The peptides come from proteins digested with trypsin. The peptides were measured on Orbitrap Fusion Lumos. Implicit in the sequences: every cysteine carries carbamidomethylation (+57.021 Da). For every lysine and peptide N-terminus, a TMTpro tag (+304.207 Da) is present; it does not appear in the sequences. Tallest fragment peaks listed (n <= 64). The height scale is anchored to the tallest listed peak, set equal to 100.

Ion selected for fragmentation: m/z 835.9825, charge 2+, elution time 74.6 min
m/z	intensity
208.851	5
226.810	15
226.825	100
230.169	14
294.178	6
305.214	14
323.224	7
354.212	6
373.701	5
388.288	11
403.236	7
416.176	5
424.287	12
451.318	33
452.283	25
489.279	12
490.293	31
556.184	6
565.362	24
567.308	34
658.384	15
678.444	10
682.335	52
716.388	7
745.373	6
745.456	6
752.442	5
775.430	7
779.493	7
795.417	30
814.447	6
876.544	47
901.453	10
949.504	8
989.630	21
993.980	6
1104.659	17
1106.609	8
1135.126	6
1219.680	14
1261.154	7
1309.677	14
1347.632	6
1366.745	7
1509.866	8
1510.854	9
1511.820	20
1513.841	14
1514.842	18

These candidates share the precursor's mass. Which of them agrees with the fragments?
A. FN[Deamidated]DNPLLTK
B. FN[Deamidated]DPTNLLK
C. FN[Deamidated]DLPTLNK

FN[Deamidated]DLPTLNK, listed as C. Tally of matched b and y ions: 7 for A, 7 for B and 13 for C.

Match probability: 99%
Annotated peaks:
- whole tag, 305.214
- a1, 424.287
- y1, 451.318
- b1, 452.283
- y2, 565.362
- b2, 567.308
- y3, 678.444
- b3, 682.335
- y4, 779.493
- b4, 795.417
- y5, 876.544
- y6, 989.630
- y7, 1104.659
- b7, 1106.609
- y8, 1219.680